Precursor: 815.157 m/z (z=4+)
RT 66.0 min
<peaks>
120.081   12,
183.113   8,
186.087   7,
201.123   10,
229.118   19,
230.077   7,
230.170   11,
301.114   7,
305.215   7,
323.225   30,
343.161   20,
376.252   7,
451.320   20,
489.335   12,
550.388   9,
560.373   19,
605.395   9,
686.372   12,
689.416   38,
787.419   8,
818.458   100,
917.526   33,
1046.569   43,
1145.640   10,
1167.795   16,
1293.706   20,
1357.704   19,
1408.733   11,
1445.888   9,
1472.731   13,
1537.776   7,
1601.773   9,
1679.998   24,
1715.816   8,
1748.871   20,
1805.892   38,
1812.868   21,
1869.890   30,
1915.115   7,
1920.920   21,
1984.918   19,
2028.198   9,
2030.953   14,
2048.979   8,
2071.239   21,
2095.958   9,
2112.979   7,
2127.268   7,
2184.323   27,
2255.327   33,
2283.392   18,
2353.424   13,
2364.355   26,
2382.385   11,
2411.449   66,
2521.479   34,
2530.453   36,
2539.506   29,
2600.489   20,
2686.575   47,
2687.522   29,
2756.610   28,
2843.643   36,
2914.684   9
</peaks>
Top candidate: (+304.21)-ALAEEVEVQDGPNEDGNMFM(+15.99)RPGK(+304.21)
Confidence: 60%
Close rivals: (+304.21)-ALAEEVEVQDGPNEDGNM(+15.99)FMRPGK(+304.21), probability 40%
Source protein: Cytochrome c-1 (Cyc1, D3ZFQ8)
Location: 148-171
Organism: Rattus norvegicus
Neutral mass: 3256.599 Da
Interpreted peaks, assuming the first: 120.08 imm. F, 301.11 QDG internal, 305.22 intact tag, 343.16 VQD internal, 376.25 b1, 451.32 y1, 489.34 b2, 560.37 b3, 605.40 y3, 689.42 b4, 818.46 b5, 917.53 b6, 1046.57 b7, 1145.64 b8, 1293.71 y9-CH4SO, 1357.70 y9, 1408.73 y10-CH4SO, 1472.73 y10, 1537.78 y11-CH4SO, 1601.77 y11, 1715.82 y12, 1748.87 y13-CH4SO, 1805.89 y14-CH4SO, 1812.87 y13, 1869.89 y14, 1920.92 y15-CH4SO, 1984.92 y15, 2048.98 y16-CH4SO, 2095.96 y16-NH3, 2112.98 y16

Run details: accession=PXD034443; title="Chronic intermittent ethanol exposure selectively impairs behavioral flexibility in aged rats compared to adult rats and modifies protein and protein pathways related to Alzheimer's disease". Species of origin: Rattus norvegicus. Sample details: material: hippocampus; time: young adult (8 weeks old at start); tmt mix: ethanol gavage and water gavage rats; fraction: 15. Digestion protease: trypsin. The measurements were made on Q Exactive HF.